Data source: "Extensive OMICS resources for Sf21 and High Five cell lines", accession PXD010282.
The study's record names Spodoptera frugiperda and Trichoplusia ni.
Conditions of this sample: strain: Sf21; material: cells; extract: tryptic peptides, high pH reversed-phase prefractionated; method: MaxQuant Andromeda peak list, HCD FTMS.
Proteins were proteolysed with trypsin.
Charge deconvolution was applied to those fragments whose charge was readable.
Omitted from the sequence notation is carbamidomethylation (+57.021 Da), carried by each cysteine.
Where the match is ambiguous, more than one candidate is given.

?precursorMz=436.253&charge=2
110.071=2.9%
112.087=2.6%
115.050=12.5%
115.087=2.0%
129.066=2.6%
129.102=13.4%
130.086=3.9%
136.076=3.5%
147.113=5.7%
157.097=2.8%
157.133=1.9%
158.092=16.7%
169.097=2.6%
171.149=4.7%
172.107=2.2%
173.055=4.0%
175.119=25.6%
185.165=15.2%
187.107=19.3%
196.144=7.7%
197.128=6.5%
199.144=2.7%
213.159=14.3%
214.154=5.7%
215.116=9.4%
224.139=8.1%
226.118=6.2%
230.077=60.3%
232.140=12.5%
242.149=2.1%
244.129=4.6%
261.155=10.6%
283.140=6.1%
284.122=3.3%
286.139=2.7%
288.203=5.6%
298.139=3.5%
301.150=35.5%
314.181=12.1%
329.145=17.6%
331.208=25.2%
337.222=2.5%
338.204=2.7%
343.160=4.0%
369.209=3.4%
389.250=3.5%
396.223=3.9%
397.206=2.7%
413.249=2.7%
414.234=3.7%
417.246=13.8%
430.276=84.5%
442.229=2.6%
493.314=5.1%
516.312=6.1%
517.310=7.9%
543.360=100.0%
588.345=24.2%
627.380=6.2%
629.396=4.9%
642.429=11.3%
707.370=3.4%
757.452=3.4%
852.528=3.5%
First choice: GGDVLVVGR (50%); GGDVIVVGR (50%)
Interpreted peaks, assuming the first:
543.360 → y5
430.276 → y4
230.077 → b3
301.150 → a4
175.119 → y1
331.208 → y3
329.145 → b4
158.092 → y1-NH3
185.165 → int VL-CO
213.159 → int VL
129.102 → int VG-CO
232.140 → y2
115.050 → b2
314.181 → y3-NH3
642.429 → y6
215.116 → y2-NH3
171.149 → int VV-CO
173.055 → int GD
414.234 → a5
757.452 → y7
157.097 → int VG
199.144 → int VV
413.249 → y4-NH3
442.229 → b5
112.087 → immonium R-NH3